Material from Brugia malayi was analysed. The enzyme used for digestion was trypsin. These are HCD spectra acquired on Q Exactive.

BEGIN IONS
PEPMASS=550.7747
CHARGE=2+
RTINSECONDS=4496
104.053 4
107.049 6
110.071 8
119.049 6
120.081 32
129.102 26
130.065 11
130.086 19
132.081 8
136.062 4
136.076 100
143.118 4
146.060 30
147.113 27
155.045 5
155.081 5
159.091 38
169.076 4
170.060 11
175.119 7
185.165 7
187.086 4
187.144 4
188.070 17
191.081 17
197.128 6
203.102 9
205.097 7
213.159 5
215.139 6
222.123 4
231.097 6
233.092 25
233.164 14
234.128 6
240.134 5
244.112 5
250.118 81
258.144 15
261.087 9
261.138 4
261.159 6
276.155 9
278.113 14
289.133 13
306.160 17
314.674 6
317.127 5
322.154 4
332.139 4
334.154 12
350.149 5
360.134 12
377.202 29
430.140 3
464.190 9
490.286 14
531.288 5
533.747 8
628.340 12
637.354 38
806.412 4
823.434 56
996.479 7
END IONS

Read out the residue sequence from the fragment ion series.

Precursor m/z 550.7747 at 2+ works out to 1099.535 Da neutral mass.

y series, C-terminal end first, starting from the mass of water plus a proton (19.018):
y1 147.113: +128.095 = K
y2 276.155: +129.042 = E
y3 377.202: +101.047 = T
y4 490.286: +113.084 = L/I
y5 637.354: +147.068 = F
y6 823.434: +186.080 = W
MH+ exceeds the last y ion by 277.11, corresponding to a gap consistent with N + Y

b fragments, read from the N-terminus, starting with one proton (1.007):
b2 278.113: +277.106 = a gap consistent with N + Y
b3 464.190: +186.077 = W

These steps get as far as <277.106>WFLTEK, leaving the gaps open. L is written for L/I.

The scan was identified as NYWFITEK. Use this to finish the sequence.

NY accounts for the 277.106 gap (calc. 277.106).
Its calculated mass is 1099.534 Da, and the precursor gives 1099.535.

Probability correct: 0.99
What each peak is: 120.081 -> Imm-F, 129.102 -> y1-H2O, 130.086 -> y1-NH3, 136.076 -> Imm-Y, 147.113 -> y1, 159.091 -> Imm-W, 187.144 -> int(IT-CO), 197.128 -> int(IT-H2O), 203.102 -> int(TE-CO), 215.139 -> int(IT), 231.097 -> int(TE), 233.164 -> int(FI-CO), 250.118 -> a2, 258.144 -> y2-H2O, 261.087 -> b2-NH3, 261.159 -> int(FI), 276.155 -> y2, 278.113 -> b2, 306.160 -> int(WF-CO), 322.154 -> int(YW-CO), 334.154 -> int(WF), 350.149 -> int(YW), 377.202 -> y3, 464.190 -> b3, 490.286 -> y4, 637.354 -> y5, 806.412 -> y6-NH3, 823.434 -> y6